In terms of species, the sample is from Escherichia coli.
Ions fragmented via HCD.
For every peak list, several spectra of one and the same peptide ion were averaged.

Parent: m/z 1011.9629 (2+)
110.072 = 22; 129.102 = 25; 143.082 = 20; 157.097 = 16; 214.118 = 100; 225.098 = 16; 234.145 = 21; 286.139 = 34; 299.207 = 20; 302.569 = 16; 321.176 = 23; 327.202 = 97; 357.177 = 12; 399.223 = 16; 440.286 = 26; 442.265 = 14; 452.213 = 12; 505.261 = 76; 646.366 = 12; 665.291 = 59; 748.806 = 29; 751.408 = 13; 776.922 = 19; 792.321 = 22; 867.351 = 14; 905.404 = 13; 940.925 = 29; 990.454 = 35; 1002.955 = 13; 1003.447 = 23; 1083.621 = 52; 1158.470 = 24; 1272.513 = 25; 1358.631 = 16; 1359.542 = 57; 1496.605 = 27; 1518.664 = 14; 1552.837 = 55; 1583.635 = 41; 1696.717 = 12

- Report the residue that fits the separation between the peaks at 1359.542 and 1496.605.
  The gap is 137.063, which matches histidine (H), residue mass 137.059.

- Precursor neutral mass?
  Neutral mass: 2021.911 Da; formula: (m/z − 1.00728) × 2.

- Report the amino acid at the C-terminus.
  K, that is, lysine.

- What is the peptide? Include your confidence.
  [+43.0058]-VALLSHSNFGSSDC[+57.0215]PSSSK
Certainty: 99%

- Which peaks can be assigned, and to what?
  110.072: imm. H, 129.102: y1-H2O+, 143.082: b1+, 214.118: b2+, 225.098: int SH, 234.145: y2+, 299.207: a3+, 321.176: y3+, 327.202: b3+, 440.286: b4+, 505.261: y5+, 646.366: b6-H2O+, 665.291: y6+, 748.806: y14++, 751.408: b7+, 792.321: y15++, 867.351: y8+, 905.404: y17++, 940.925: y18++, 1002.955: precursor-H2O++, 1003.447: precursor-NH3++, 1158.470: y11+, 1272.513: y12+, 1358.631: b13+, 1359.542: y13+, 1496.605: y14+, 1518.664: b14+, 1583.635: y15+, 1696.717: y16+

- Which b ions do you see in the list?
  b1, b2, b3, b4, b7, b13 and b14.

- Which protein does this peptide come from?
  NADP-dependent malic enzyme (maeB, P76558), residues 629 to 647.

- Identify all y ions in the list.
  y2, y3, y5, y6, y8, y11, y12, y13, y14, y15, y16, y17 and y18.